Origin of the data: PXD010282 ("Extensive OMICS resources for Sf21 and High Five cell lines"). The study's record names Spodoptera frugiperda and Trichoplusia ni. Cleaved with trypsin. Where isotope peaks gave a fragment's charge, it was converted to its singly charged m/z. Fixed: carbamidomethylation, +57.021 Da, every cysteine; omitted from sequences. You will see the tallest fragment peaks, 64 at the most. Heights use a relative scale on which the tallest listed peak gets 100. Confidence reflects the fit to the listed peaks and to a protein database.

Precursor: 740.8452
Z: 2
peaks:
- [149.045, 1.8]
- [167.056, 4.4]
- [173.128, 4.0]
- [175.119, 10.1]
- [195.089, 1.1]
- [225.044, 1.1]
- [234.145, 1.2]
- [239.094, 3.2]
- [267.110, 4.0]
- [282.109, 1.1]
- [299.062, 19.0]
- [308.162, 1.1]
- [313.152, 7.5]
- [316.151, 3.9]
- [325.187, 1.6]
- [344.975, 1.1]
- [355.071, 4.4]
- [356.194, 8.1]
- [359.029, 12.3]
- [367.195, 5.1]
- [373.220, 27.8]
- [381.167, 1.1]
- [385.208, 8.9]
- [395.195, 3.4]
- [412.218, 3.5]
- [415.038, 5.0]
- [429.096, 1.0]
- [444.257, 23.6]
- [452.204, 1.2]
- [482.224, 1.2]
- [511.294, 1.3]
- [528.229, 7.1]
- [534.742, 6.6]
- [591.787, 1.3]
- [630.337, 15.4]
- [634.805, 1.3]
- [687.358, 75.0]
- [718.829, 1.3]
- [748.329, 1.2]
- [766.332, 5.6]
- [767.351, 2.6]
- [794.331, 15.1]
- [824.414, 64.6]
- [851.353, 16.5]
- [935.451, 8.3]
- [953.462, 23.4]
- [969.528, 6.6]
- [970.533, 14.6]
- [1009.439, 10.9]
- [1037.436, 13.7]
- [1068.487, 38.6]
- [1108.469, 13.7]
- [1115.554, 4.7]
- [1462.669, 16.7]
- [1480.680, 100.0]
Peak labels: 175.12 is y1, 195.09 is int HG, 267.11 is int EH, 282.11 is b3-H2O, 316.15 is int SID, 356.19 is y3-NH3, 373.22 is y3, 381.17 is int HGW, 395.20 is b4-H2O, 444.26 is y4, 452.20 is int HGWA, 528.23 is b5, 534.74 is y9^2, 630.34 is y5, 634.81 is y11^2, 687.36 is y6, 766.33 is a7, 794.33 is b7, 824.41 is y7, 851.35 is b8, 935.45 is y8-H2O, 953.46 is y8, 1009.44 is a9, 1037.44 is b9, 1068.49 is y9, 1108.47 is b10, 1480.68 is parent
Leading candidate: (-17.03)-QTSIDEHGWAPTR (prob. 0.99)
Calculated monoisotopic mass: 1479.6743 Da; Intensity explained: 78%; Cleavages seen: 9 of 12; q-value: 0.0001; Order not shown by the fragments: Q1-T2, S3-I4, P11-T12